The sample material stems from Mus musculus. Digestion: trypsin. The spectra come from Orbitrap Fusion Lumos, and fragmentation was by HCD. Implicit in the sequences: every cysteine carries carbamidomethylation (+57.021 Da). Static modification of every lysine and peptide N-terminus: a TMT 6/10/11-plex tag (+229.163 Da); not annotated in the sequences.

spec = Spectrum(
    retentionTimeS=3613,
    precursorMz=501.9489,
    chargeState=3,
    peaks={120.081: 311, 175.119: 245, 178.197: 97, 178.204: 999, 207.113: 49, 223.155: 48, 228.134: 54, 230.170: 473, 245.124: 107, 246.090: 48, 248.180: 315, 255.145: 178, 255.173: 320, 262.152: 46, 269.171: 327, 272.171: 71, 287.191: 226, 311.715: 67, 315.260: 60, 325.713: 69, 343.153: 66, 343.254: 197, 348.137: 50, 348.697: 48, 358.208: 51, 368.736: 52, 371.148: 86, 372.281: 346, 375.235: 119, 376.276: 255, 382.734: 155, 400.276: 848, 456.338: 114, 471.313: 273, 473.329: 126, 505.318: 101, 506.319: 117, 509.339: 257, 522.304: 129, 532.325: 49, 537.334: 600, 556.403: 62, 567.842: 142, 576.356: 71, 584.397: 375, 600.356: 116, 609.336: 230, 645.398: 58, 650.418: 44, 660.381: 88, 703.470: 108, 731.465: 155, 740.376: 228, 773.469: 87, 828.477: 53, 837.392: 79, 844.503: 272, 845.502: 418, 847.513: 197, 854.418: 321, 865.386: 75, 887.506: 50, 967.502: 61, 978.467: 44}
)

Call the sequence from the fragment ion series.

The neutral mass is 1502.825 Da for the 3+ precursor at m/z 501.9489.

Take water plus a proton (19.018) as the start and read the y series from the C-terminus:
y1 175.119: +156.101 = R
y2 262.152: +87.033 = S
y3 375.235: +113.083 = L/I
y4 522.304: +147.069 = F
y5 609.336: +87.032 = S
y6 740.376: +131.040 = M
y7 854.418: +114.042 = N
y8 967.502: +113.084 = L/I
Delta mass, final y ion to intact peptide (MH+): 536.33 = a gap, not read here

b series, N-terminal end first, starting from the mass of a proton (1.007):
b1 287.191: +286.184 = G with the terminal +229.16
b2 400.276: +113.085 = L/I
b3 537.334: +137.058 = H
b4 650.418: +113.084 = L/I

The matched peptide is GLHLNMSFISR, calculated mass 1502.823 Da. Note that the steps do not separate L from I.

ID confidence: 99%
Labelled peaks: {"immonium F": 120.081, "y1": 175.119, "internal-LN": 228.134, "intact tag": 230.170, "y2-NH3": 245.124, "internal-NM": 246.090, "y2": 262.152, "b3++": 269.171, "b1": 287.191, "b4++": 325.713, "y3-NH3": 358.208, "a2": 372.281, "y3": 375.235, "b5++": 382.734, "b2": 400.276, "a3": 509.339, "y4": 522.304, "b3": 537.334, "y5": 609.336, "b4": 650.418, "y6": 740.376, "y7-NH3": 837.392, "y7": 854.418, "y8": 967.502}